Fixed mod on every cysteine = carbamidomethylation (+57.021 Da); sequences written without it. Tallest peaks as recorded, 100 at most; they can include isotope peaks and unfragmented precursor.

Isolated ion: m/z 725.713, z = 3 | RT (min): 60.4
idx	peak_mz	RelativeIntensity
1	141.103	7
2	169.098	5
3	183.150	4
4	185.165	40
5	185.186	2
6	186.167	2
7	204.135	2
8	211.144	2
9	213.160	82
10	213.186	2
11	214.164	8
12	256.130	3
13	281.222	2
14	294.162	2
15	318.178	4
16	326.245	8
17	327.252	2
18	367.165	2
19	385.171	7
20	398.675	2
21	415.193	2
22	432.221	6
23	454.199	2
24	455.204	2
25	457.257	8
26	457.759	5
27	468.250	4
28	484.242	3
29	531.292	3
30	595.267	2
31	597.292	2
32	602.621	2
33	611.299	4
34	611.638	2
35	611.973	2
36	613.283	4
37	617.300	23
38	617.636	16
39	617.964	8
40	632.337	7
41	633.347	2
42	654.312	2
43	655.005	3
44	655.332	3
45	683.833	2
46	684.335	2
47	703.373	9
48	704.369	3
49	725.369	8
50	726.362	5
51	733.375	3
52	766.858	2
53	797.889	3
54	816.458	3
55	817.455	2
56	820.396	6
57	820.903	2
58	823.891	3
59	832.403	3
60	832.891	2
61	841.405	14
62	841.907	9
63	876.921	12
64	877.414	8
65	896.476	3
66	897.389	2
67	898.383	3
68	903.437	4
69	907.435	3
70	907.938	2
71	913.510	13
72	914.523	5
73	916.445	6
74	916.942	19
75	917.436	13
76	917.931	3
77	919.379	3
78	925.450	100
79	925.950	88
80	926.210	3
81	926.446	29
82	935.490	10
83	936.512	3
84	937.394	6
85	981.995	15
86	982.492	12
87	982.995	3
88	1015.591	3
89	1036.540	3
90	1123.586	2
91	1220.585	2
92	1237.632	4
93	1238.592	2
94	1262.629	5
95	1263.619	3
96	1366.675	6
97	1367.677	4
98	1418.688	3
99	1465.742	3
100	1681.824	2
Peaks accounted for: no assignments
Putative peptide: none found
Measured neutral mass: 2174.117 Da

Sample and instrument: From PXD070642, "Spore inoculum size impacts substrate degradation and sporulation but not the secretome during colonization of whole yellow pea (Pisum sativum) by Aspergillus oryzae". Species in the dataset: Lathyrus oleraceus and Aspergillus oryzae RIB40. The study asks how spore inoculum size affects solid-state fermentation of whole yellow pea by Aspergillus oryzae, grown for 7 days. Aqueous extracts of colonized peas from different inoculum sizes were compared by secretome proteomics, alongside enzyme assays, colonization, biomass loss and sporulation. Sample details: material: aqueous extract of colonized pea; time: 7 days; medium: whole yellow pea (solid-state fermentation). Cleavage enzyme: trypsin. Note that the instrument was Orbitrap Exploris 480.